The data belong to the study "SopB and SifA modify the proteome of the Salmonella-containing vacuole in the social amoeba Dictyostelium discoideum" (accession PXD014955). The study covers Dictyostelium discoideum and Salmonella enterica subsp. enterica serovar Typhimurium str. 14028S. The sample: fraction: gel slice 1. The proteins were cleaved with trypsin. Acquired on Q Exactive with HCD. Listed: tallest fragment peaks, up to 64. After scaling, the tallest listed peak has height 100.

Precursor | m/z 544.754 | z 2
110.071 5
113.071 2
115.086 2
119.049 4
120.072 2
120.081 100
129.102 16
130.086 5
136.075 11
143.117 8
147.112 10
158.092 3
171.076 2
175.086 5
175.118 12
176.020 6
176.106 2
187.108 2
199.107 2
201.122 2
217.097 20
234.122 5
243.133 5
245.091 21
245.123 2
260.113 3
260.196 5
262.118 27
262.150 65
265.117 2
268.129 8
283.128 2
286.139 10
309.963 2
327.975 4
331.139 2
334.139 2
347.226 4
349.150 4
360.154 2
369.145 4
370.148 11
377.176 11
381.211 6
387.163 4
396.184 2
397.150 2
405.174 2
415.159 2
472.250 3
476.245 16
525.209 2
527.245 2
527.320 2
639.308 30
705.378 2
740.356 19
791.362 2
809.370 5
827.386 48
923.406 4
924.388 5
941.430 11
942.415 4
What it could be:
- FNSTYVDSR: 0.99
Modified residues: none
Molecular formula: C47H69N13O17
Intensity explained: 66%
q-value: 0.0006
Protein's organism: Dictyostelium discoideum
Observed mass: 1087.493 Da
Marked peaks: 120.08 Imm-F; 136.08 Imm-Y; 158.09 y(1)-NH3; 175.12 y(1); 234.12 a(2); 245.09 b(2)-NH3; 245.12 y(2)-NH3; 262.12 b(2); 262.15 y(2); 265.12 TY internal; 331.14 b(3)-H2O; 349.15 b(3); 360.15 y(3)-NH3; 377.18 y(3); 476.25 y(4); 639.31 y(5); 740.36 y(6); 809.37 y(7)-H2O; 827.39 y(7); 941.43 y(8)